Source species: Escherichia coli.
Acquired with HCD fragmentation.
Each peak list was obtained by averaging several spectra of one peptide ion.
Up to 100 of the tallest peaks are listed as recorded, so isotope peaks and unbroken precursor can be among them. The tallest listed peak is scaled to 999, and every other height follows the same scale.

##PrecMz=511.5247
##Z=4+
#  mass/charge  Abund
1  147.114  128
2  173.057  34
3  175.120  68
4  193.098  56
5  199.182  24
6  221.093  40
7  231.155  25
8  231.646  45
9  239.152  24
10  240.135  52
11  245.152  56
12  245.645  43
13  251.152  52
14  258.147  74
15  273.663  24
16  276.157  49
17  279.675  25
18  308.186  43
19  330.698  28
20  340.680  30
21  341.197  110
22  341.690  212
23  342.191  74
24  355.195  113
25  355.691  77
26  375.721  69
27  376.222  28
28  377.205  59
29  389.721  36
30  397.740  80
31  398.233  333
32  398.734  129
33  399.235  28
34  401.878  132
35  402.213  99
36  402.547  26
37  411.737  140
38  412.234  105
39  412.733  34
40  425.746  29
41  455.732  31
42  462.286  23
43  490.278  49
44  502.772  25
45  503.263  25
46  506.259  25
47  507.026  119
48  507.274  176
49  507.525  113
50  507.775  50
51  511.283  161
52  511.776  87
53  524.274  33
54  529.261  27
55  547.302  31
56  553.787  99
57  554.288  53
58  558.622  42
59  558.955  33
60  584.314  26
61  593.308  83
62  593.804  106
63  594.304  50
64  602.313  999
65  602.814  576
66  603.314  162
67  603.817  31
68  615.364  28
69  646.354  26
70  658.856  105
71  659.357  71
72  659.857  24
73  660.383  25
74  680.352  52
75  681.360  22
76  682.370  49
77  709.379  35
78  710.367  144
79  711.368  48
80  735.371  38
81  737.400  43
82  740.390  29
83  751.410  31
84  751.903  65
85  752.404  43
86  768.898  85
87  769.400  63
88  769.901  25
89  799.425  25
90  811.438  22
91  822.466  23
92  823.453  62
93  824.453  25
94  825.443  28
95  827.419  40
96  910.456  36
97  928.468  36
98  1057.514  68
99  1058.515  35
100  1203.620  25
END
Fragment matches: 147.114 y1, 193.098 internal GY-CO, 221.093 internal GY, 239.152 b2-H2O, 240.135 b2-NH3, 245.152 b4-H2O(2+), 245.645 b4-NH3(2+), 251.152 internal LH, 258.147 y2-H2O, 273.663 b5-H2O(2+), 276.157 y2, 341.197 internal PSR, 355.195 b6-H2O(2+), 355.691 b6-NH3(2+), 377.205 y3, 401.878 y10(3+), 402.213 y10(3+) iso1, 402.547 y10(3+) iso2, 411.737 b7-H2O(2+), 412.234 b7-NH3(2+), 412.733 b7-NH3(2+) iso1, 490.278 b4-NH3, 506.259 y4-H2O, 507.026 prec-H2O(4+), 507.274 b13(3+), 524.274 y4, 547.302 b5-NH3, 553.787 y9(2+), 554.288 y9(2+) iso1, 558.622 y14(3+), 558.955 y14(3+) iso1, 593.308 y10-H2O(2+), 593.804 y10-NH3(2+), 594.304 y10-NH3(2+) iso1, 602.313 y10(2+), 602.814 y10(2+) iso1, 603.314 y10(2+) iso2, 603.817 y10(2+) iso3, 646.354 b11-NH3(2+), 658.856 y11(2+), 659.357 y11(2+) iso1, 659.857 y11(2+) iso2, 680.352 internal PSRQPN, 681.360 internal PSRQPN iso1, 709.379 b6-H2O, 710.367 b6-NH3, 711.368 b6-NH3 iso1, 735.371 y6, 740.390 y12(2+), 751.410 b13-H2O(2+), 751.903 b13-NH3(2+), 752.404 b13-NH3(2+) iso1, 768.898 y13(2+), 769.400 y13(2+) iso1, 769.901 y13(2+) iso2, 822.466 b7-H2O, 823.453 b7-NH3, 824.453 b7-NH3 iso1, 825.443 b14-NH3(2+), 1203.620 y10
Suggested sequence: QKLHGYLPSRQPNFTEK, almost certain
PTMs: none; Molecular formula: C92H143N27O26; Theoretical neutral mass: 2042.0698 Da; Matched intensity: 69%; Backbone bonds with an ion: 11 of 16; Source protein: Pyruvate dehydrogenase E1 component (aceE, P0AFG8); Protein positions: 457-473; Protein's organism: Escherichia coli